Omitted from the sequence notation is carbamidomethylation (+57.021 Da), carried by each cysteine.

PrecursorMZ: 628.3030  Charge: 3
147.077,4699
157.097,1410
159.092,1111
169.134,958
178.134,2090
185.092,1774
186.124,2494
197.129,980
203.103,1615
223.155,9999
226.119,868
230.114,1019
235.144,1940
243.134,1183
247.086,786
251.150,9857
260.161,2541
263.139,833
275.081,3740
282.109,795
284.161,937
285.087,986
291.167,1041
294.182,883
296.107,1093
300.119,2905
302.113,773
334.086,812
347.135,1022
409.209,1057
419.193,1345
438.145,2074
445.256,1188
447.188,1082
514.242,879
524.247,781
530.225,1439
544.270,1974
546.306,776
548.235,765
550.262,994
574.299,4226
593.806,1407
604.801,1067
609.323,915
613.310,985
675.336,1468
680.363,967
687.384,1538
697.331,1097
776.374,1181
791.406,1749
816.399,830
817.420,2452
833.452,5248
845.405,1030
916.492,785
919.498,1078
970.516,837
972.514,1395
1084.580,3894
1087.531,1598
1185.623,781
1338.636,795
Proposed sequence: NCYVTQFHPPHIEIQ, probability 90%
Mods: only the fixed ones
Calculated monoisotopic mass: 1881.8832 Da
Observed mass: 1881.887 Da
Assignments: y1 (147.077), y2-NH3 (243.134), a2 (247.086), y2 (260.161), b2 (275.081), b3 (438.145), y7 (833.452), y8 (970.516)

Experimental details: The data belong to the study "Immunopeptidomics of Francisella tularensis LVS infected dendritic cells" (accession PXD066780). Which protease was used? None; the peptides were measured undigested. The instrument was Q Exactive.